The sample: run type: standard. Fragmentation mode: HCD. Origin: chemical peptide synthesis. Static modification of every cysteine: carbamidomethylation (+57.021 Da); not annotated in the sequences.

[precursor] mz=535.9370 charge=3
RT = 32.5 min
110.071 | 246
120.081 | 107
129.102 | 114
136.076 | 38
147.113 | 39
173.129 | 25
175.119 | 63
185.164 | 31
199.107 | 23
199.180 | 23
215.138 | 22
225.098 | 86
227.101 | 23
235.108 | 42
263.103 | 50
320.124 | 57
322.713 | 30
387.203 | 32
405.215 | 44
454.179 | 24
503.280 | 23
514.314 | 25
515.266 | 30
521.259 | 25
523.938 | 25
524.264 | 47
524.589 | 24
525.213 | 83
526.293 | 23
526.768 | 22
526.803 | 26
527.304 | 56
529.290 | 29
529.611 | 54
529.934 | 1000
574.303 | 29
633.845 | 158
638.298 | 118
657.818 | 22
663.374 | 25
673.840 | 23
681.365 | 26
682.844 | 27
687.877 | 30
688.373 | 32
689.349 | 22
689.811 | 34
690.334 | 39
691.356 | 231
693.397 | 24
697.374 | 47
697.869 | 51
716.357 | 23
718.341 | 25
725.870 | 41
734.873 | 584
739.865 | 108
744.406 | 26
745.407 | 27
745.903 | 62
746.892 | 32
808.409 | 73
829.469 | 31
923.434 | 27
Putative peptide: HSDGTFTSELSRLR
ID confidence: 90%
Close rivals: none close
Molecular formula: C67H108N22O24
Calculated mass: 1604.7907 Da
Observed mass: 1604.789 Da
Peak assignments: 110.07 -> imm H | 120.08 -> imm F | 175.12 -> y1 | 225.10 -> b2 | 322.71 -> y5 2+ | 514.31 -> y4-NH3 | 529.93 -> parent-H2O 3+ | 633.85 -> y11 2+ | 682.84 -> y12-NH3 2+ | 691.36 -> y12 2+ | 725.87 -> y13-H2O 2+ | 734.87 -> y13 2+